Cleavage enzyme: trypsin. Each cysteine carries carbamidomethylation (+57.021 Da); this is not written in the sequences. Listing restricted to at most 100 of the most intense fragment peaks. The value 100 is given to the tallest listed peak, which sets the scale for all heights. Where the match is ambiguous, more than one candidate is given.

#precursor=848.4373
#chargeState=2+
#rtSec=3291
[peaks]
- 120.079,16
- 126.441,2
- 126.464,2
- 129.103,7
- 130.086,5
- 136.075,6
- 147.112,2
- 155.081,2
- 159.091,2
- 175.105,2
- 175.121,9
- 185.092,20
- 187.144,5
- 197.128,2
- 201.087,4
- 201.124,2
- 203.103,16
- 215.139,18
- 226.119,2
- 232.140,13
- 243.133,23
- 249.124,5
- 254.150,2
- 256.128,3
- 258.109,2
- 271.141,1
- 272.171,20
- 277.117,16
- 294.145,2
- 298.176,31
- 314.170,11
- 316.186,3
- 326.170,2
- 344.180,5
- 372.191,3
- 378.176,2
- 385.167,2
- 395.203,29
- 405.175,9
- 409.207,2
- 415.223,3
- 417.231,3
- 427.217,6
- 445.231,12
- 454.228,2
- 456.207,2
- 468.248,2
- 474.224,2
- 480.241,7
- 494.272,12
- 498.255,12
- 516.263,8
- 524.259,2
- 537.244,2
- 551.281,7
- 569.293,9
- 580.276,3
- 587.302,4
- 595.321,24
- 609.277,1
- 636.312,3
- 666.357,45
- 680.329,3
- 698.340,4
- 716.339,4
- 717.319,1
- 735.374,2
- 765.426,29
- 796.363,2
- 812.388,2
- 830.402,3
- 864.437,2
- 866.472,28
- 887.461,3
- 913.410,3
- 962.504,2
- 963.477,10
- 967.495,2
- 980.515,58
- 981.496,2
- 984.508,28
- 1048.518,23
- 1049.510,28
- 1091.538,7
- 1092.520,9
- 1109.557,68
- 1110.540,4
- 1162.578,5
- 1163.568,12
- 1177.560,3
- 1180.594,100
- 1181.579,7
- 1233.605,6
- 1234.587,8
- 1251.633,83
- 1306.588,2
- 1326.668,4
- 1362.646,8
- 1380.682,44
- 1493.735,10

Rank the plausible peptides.
TTLEAAENTVATVYGR
Probability correct: 0.90
Next best: n/a

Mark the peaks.
175.121 = y1 | 232.140 = y2 | 395.203 = y3 | 494.272 = y4 | 595.321 = y5 | 666.357 = y6 | 765.426 = y7 | 866.472 = y8 | 980.515 = y9 | 1109.557 = y10 | 1180.594 = y11 | 1251.633 = y12 | 1380.682 = y13 | 203.103 = b2 | 316.186 = b3 | 445.231 = b4 | 516.263 = b5 | 587.302 = b6 | 716.339 = b7 | 378.176 = y3-NH3 | 962.504 = y9-H2O | 1091.538 = y10-H2O | 1162.578 = y11-H2O | 1163.568 = y11-NH3 | 185.092 = b2-H2O | 298.176 = b3-H2O | 427.217 = b4-H2O | 498.255 = b5-H2O | 569.293 = b6-H2O | 698.340 = b7-H2O | 175.105 = a2 | 417.231 = a4 | 187.144 = TL-CO internal | 197.128 = TL-H2O internal | 201.087 = EA internal | 201.124 = TV internal | 215.139 = TL internal | 243.133 = LE internal | 314.170 = LEA internal | 326.170 = TLE-H2O internal | 344.180 = TLE internal | 136.075 = Y immonium

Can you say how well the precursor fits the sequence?
The mass error is +7.4 ppm, as the calculated m/z is 848.4310.

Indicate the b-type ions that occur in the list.
b2, b3, b4, b5, b6 and b7.

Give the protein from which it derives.
NUP133 protein (SMACR_06181, A0A8S8ZYP3), residues 1373 to 1388.